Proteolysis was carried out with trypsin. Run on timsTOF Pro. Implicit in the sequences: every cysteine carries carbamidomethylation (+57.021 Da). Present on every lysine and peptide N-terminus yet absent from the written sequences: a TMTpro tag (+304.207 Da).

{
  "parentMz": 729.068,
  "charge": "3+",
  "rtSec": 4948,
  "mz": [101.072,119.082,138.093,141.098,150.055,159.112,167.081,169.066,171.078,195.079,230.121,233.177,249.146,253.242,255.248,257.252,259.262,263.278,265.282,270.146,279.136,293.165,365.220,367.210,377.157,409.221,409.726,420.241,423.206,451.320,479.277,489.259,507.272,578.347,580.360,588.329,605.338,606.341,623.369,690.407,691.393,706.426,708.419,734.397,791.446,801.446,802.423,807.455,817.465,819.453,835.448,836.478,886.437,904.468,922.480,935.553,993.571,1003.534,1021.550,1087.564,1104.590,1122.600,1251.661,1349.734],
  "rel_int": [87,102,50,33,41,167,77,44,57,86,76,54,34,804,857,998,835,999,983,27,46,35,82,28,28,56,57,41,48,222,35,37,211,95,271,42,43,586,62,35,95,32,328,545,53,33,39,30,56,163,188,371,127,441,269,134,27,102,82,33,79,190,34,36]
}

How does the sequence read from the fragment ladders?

Precursor record: m/z 729.068 | charge 3+ | neutral mass 2184.182 Da.

Start at 19.018 (water plus a proton) and follow the y series from the C-terminus:
y1 451.320: +432.302 = K(+304.21)
y2 580.360: +129.040 = E
y3 708.419: +128.059 = Q
y4 836.478: +128.059 = Q
y5 935.553: +99.075 = V
Intact peptide (MH+) less the final y ion: 1249.64 = a gap, left open

b series, N-terminal end first, starting from the mass of a proton (1.007):
b1 420.241: +419.234 = D with the terminal +304.21
b2 507.272: +87.031 = S
b3 606.341: +99.069 = V
b4 734.397: +128.056 = Q
b5 835.448: +101.051 = T
b6 922.480: +87.032 = S
b7 1021.550: +99.070 = V
b8 1122.600: +101.050 = T
b10 1349.734: +227.134 = a mass that would fit A + R, or L/I + N, or Q + V

Given the precursor mass, the b ion at 1122.600 and the y ion at 935.553 break bonds that are 128.04 apart: Q

Match: DSVQTSVTQVQQEK, calculated mass 2184.188 Da.

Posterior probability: 0.99
Peaks accounted for: b3 at 606.341 | b4 at 734.397 | b6-H2O at 904.468 | y4 at 836.478 | y3 at 708.419 | y2 at 580.360 | b6 at 922.480 | y1 at 451.320 | b2 at 507.272 | b8 at 1122.600 | b5 at 835.448 | y4-NH3 at 819.453 | y5 at 935.553 | b7-H2O at 1003.534 | y3-NH3 at 691.393 | a3 at 578.347 | imm(Q) at 101.072 | b7 at 1021.550 | b8-H2O at 1104.590 | b3-H2O at 588.329 | b1 at 420.241 | b2-H2O at 489.259 | b10 at 1349.734 | a2 at 479.277 | y3-H2O at 690.407 | a5 at 807.455